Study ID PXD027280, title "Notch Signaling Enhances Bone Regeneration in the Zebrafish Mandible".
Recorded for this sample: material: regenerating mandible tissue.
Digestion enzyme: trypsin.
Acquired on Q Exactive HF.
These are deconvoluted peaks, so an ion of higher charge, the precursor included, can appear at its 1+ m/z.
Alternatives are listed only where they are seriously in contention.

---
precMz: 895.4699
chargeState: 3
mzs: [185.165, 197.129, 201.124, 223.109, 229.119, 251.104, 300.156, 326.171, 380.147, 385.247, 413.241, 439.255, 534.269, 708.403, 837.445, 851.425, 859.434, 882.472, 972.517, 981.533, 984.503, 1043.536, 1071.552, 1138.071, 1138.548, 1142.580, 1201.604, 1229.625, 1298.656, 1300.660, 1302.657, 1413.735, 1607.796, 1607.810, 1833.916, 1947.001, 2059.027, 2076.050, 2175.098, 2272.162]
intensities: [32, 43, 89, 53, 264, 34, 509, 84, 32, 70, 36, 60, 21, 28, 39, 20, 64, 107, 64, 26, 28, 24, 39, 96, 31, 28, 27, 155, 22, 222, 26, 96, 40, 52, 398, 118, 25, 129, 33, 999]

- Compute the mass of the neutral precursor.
  Mass (neutral) 2683.388 Da, computed as (m/z − 1.00728) × 3.

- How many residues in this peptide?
  Peptide length = 24 residues.

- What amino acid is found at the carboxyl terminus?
  Arginine (R)

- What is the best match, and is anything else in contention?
  VEALPVELPEH[+57.0215]IASASFETYAVVR (probable)

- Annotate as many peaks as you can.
  internal PV	197.129
a2	201.124
b2	229.119
b3	300.156
internal PVE	326.171
a4	385.247
b4	413.241
internal LPVE	439.255
internal LPEH[+57.0215]	534.269
y6	708.403
y7	837.445
y8	984.503
y9	1071.552
y10	1142.580
y11	1229.625
y12	1300.660
y13	1413.735
y14	1607.810
y16	1833.916
y17	1947.001
y18-NH3	2059.027
y18	2076.050
y19	2175.098
y20	2272.162

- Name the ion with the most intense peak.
  The peak at m/z 2272.162 is the ion y20, which here means the last 20 residues (PVELPEHIASASFETYAVVR), charge 1+.

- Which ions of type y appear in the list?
  y6, y7, y8, y9, y10, y11, y12, y13, y14, y16, y17, y18, y19 and y20.

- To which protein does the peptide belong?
  Vitellogenin 1 (vtg1, Q1LWN2), residues 897 to 920 (not unique: other genes encoding it, 1).